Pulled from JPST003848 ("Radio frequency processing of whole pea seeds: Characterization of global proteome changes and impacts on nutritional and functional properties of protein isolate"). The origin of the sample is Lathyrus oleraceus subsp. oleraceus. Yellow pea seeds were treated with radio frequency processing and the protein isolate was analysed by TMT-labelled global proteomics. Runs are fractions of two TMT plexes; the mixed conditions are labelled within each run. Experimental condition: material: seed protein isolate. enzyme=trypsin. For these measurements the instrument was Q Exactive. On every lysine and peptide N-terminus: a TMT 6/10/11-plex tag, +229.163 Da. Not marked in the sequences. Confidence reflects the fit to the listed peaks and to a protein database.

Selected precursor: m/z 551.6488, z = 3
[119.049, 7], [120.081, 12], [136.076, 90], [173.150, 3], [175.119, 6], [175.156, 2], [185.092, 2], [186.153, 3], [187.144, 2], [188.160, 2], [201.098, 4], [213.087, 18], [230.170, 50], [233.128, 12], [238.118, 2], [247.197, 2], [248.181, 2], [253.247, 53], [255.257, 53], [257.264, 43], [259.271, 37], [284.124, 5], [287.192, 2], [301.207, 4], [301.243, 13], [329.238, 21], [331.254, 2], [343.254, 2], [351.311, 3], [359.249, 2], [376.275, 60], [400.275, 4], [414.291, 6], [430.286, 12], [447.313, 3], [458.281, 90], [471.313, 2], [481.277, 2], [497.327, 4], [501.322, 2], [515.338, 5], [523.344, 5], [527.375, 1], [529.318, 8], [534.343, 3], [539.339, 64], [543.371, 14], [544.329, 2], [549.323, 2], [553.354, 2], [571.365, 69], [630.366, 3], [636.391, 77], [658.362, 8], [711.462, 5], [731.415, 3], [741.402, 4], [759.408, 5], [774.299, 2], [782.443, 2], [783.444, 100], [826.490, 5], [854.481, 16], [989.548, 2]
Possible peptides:
* VELPDAYPYK 99%
PTMs: only the fixed ones | Precursor mass error: +1.1 ppm | Share of listed intensity explained: 68% | Cleavages seen: 8 of 9 | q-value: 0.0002 | Residues the ladder does not order: P4-D5
Fragment matches:
376.275 → y1
539.339 → y2
636.391 → y3
329.238 → b1
458.281 → b2
571.365 → b3
783.444 → b5
854.481 → b6
359.249 → y1-NH3
553.354 → b3-H2O
301.243 → a1
430.286 → a2
543.371 → a3
826.490 → a6
185.092 → internal PD-CO
213.087 → internal PD
284.124 → internal PDA
136.076 → immonium Y
230.170 → whole tag